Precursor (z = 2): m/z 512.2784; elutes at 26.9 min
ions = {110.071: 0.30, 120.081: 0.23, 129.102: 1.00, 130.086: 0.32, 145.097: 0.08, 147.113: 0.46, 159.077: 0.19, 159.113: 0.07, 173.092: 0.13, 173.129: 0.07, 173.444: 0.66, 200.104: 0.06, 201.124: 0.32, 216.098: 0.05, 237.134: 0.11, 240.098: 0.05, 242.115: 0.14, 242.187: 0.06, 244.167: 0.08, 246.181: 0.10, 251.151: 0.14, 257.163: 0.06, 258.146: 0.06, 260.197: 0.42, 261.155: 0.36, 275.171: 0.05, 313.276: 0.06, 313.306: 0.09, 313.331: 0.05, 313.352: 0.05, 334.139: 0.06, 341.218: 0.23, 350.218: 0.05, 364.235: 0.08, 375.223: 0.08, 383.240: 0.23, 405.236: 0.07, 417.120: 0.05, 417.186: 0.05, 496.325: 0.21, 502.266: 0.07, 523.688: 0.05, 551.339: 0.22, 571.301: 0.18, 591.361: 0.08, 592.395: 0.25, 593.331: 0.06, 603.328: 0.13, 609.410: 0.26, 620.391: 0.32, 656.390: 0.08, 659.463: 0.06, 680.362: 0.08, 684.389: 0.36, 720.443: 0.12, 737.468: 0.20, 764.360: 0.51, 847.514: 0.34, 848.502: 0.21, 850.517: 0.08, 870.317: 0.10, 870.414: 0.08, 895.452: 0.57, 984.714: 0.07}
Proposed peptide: KSQSAFDLK [99%]
PTMs: none | Precursor mass error: +2.5 ppm | Intensity explained: 34% | Bond coverage: 7 of 8 | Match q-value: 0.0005 | From protein: Structural maintenance of chromosomes protein 2 (SMC2, O95347) | Measured neutral mass: 1022.542 Da
Peak labels:
120.08  imm(F)
129.10  y_1-H2O
130.09  y_1-NH3
147.11  y_1
242.19  y_2-H2O
260.20  y_2
334.14  internal AFD
375.22  y_3
502.27  b_5
593.33  y_5
680.36  y_6
764.36  b_7
895.45  y_8

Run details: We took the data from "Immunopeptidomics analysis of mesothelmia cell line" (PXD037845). Origin (species): Homo sapiens. Prep note: protease digestion skipped. The mass spectrometer used for acquisition was Orbitrap Fusion.